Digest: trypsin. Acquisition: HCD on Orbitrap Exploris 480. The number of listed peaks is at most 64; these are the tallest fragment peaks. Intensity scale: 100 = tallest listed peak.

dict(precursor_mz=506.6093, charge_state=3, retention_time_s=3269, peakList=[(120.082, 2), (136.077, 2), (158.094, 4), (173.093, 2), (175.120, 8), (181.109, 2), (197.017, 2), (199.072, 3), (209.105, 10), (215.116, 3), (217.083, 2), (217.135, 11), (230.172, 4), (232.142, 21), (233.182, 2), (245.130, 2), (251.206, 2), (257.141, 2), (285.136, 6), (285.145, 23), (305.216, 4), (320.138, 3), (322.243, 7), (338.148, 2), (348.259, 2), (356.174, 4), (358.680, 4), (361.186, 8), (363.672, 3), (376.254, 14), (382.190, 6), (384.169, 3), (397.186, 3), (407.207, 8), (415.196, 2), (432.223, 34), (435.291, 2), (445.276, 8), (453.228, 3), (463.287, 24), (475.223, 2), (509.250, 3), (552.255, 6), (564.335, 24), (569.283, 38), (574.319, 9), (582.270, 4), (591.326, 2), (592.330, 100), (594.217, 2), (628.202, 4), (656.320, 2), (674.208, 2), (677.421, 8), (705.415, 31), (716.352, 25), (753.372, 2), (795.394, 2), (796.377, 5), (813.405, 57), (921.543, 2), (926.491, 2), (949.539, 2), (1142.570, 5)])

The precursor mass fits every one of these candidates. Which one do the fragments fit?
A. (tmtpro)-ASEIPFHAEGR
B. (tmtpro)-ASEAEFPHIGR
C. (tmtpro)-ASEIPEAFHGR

Option A: (tmtpro)-ASEIPFHAEGR.

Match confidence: 99%
Peak labels: y1 175.12 | y2 232.14 | y3 361.19 | y4 432.22 | y5 569.28 | y5^2+ 285.15 | y6 716.35 | y6^2+ 358.68 | y7 813.41 | y7^2+ 407.21 | y8 926.49 | y10 1142.57 | b1 376.25 | b2 463.29 | b3 592.33 | b4 705.42 | b6 949.54 | y1-17 158.09 | y2-17 215.12 | y4-17 415.20 | y5-17 552.26 | y7-18 795.39 | y7-17 796.38 | b2-18 445.28 | b3-18 574.32 | a1 348.26 | a2 435.29 | a3 564.34 | a4 677.42 | a6 921.54 | internal HA-28 181.11 | internal SE-18 199.07 | internal HA 209.11 | internal SE 217.08 | internal PF-28 217.14 | internal PF 245.13 | internal FH-28 257.14 | internal FH 285.14 | internal HAE-18 320.14 | internal HAE 338.15 | internal FHA 356.17 | internal PFH 382.19 | internal PFHA 453.23 | internal PFHAE 582.27 | immonium F 120.08 | tag ion 305.22